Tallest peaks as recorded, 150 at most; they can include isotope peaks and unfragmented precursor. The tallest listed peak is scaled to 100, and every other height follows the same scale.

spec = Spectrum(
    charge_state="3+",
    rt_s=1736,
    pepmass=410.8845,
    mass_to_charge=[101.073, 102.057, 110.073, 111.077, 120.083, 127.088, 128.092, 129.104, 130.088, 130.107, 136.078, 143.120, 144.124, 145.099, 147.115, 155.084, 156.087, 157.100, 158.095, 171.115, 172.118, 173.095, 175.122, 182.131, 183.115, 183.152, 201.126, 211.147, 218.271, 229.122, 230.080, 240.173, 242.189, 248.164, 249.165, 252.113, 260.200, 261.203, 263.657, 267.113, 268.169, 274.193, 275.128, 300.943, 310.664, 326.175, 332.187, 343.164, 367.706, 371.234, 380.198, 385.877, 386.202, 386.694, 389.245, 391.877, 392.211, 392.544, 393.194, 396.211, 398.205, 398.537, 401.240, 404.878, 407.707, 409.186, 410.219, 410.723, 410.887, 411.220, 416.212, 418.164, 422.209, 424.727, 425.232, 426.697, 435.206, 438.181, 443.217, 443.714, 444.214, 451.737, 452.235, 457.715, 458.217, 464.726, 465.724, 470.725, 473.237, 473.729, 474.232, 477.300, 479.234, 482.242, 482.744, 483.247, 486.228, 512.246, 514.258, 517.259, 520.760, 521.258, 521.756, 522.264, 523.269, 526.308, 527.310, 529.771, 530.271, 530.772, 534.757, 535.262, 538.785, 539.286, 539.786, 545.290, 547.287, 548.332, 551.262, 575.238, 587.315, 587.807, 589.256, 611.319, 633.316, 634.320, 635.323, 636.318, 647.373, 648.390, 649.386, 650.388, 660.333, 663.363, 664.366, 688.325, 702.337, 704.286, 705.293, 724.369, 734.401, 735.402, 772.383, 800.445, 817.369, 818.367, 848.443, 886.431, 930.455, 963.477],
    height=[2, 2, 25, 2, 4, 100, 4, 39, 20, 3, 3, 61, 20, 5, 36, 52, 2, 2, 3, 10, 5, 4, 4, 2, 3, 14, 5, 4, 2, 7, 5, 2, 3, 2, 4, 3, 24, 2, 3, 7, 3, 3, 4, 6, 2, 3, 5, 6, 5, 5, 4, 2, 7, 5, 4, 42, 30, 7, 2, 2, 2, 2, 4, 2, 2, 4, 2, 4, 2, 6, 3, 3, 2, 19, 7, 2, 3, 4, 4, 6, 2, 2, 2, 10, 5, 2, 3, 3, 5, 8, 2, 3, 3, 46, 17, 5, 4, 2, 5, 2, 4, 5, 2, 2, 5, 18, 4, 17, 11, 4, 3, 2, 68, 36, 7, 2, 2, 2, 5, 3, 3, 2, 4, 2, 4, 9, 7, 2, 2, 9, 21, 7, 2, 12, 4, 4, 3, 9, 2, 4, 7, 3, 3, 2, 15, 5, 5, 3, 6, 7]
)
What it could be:
#1 GPLDNAHHELK [0.99]
Modified residues: none
Monoisotopic mass: 1229.6153 Da
Mass error: +13.3 ppm
Bonds covered: 10 of 10
Neutral mass: 1229.632 Da
Order not fixed by the main ion series: none
Labelled peaks:
m/z 147.115: y1
m/z 260.200: y2
m/z 389.245: y3
m/z 526.308: y4
m/z 263.657: y4^2
m/z 663.363: y5
m/z 332.187: y5^2
m/z 734.401: y6
m/z 367.706: y6^2
m/z 848.443: y7
m/z 424.727: y7^2
m/z 963.477: y8
m/z 482.242: y8^2
m/z 538.785: y9^2
m/z 587.315: y10^2
m/z 391.877: y10^3
m/z 155.084: b2
m/z 268.169: b3
m/z 486.228: b9^2
m/z 129.104: y1-H2O
m/z 130.088: y1-NH3
m/z 242.189: y2-H2O
m/z 371.234: y3-H2O
m/z 416.212: y7-NH3^2
m/z 473.237: y8-H2O^2
m/z 473.729: y8-NH3^2
m/z 479.234: b5-H2O
m/z 127.088: a2
m/z 240.173: a3
m/z 404.878: p-H2O^3
m/z 410.887: p^3
m/z 183.152: internal PL-CO
m/z 201.126: internal LD-CO
m/z 211.147: internal PL
m/z 229.122: internal LD
m/z 230.080: internal DN
m/z 267.113: internal HE
m/z 275.128: internal HH
m/z 326.175: internal PLD
m/z 343.164: internal LDN
m/z 380.198: internal HEL
m/z 438.181: internal DNAH
m/z 517.259: internal HHEL
m/z 102.057: imm. E
m/z 110.073: imm. H
m/z 111.077: imm. H isotope
m/z 128.092: a2 isotope
m/z 130.107: y1-H2O isotope
m/z 156.087: b2 isotope
m/z 261.203: y2 isotope
m/z 392.211: y10^3 isotope
m/z 392.544: y10^3 2nd isotope
m/z 425.232: y7^2 isotope
m/z 474.232: y8-NH3^2 isotope
m/z 482.744: y8^2 isotope
m/z 483.247: y8^2 2nd isotope
m/z 527.310: y4 isotope
m/z 539.286: y9^2 isotope
m/z 539.786: y9^2 2nd isotope
m/z 664.366: y5 isotope
m/z 735.402: y6 isotope

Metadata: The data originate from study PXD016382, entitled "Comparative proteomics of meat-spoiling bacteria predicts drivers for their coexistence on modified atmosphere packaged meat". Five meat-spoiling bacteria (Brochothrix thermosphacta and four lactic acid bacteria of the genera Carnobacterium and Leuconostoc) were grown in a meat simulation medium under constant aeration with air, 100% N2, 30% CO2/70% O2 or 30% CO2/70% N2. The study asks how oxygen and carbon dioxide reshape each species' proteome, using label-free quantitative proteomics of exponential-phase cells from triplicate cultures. Experimental condition: material: bacterial cells; medium: meat simulation medium; time: exponential growth phase. Protease for the digest: trypsin. Fragment spectra were generated by HCD and measured on Q Exactive HF-X.